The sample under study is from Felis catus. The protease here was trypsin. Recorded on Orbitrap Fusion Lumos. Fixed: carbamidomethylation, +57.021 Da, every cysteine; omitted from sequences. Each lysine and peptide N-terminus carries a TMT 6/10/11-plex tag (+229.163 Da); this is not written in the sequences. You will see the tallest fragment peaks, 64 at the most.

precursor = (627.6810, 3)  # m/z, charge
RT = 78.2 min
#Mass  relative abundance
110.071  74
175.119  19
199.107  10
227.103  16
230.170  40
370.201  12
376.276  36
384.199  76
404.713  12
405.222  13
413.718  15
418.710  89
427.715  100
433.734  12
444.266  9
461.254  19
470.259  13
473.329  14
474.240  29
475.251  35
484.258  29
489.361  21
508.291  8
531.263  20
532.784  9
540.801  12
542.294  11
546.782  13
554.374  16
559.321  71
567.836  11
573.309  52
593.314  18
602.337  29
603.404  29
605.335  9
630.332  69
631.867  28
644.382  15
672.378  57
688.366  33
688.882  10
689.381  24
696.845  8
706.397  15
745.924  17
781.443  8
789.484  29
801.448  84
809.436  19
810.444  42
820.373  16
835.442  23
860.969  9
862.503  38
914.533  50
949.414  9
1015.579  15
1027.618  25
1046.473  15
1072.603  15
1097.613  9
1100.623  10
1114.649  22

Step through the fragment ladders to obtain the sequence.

With a charge of 3+, the precursor at m/z 627.6810 amounts to 1880.021 Da as a neutral molecule.

Take water plus a proton (19.018) as the start and read the y series from the C-terminus:
y1 376.276: +357.258 = K(+229.16)
y2 489.361: +113.085 = L/I
y3 603.404: +114.043 = N
y4 789.484: +186.080 = W
y6 1015.579: +226.095 = a gap, perhaps E + P
y7 1072.603: +57.024 = G
Final y -> MH+: 808.43 = an unread stretch

b series, reading in from the N-terminus, initial value a proton (1.007):
b2 444.266: +443.259 = a gap, perhaps D + V, after taking off the terminal +229.16
b3 573.309: +129.043 = E
b4 672.378: +99.069 = V
b5 809.436: +137.058 = H

These singly charged ions give only part of the sequence: {443.259}EVHG{226.095}WNLK. Mass does not tell L from I, so L stands for either.

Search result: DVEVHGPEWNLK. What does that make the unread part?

443.259 = [TMT6plex]-DV (calculated 443.258)
226.095 = PE (calculated 226.095)
Total: 1880.020 Da calculated, 1880.021 Da from the precursor.

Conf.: confident
What each peak is:
- imm(H), 110.071
- whole tag, 230.170
- y1, 376.276
- b5^2+, 405.222
- b6^2+, 433.734
- b2, 444.266
- y2, 489.361
- y6^2+, 508.291
- b8^2+, 546.782
- b3, 573.309
- y3, 603.404
- y8^2+, 605.335
- a4, 644.382
- b4, 672.378
- b10^2+, 696.845
- a5, 781.443
- y4, 789.484
- b5, 809.436
- y6, 1015.579
- y7, 1072.603